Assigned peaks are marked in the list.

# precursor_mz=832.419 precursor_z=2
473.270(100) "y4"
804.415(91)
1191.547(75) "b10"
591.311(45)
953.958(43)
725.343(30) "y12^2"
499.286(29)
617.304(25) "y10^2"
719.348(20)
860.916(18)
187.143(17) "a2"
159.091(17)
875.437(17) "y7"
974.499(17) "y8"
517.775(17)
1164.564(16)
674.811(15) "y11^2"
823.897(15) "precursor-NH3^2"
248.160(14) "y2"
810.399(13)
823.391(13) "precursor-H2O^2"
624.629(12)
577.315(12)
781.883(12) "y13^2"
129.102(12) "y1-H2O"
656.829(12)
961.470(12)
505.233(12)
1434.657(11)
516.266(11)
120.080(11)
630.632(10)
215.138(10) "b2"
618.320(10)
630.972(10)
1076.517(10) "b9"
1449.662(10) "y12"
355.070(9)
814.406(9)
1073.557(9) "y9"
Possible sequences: {"TLTDC[+57.0215]VVMRDPQTK": "very likely, 90%"}
Modified residues: carbamidomethylation on C5; Chemical formula: C68H118N20O24S2; Monoisotopic mass: 1662.8069 Da; Explained intensity: 47%; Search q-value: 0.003; Source protein: Heterogeneous nuclear ribonucleoprotein A3 (HNRNPA3, P51991); Precursor neutral mass: 1662.823 Da; Order taken from the database: M8-R9, P11-Q12, T13-K14

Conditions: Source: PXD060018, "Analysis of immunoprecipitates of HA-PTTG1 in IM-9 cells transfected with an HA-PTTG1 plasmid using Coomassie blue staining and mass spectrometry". Sample species: Homo sapiens. Conditions of this sample: strain: IM-9; material: cells; genotype: overexpression of HA-PTTG1; treatment: anti-HA immunoprecipitation (bait HA-PTTG1); extract: anti-HA agarose immunoprecipitate, SDS-PAGE gel bands. Enzymatic digestion was performed using trypsin. Instrument = LTQ Orbitrap; fragmentation = HCD.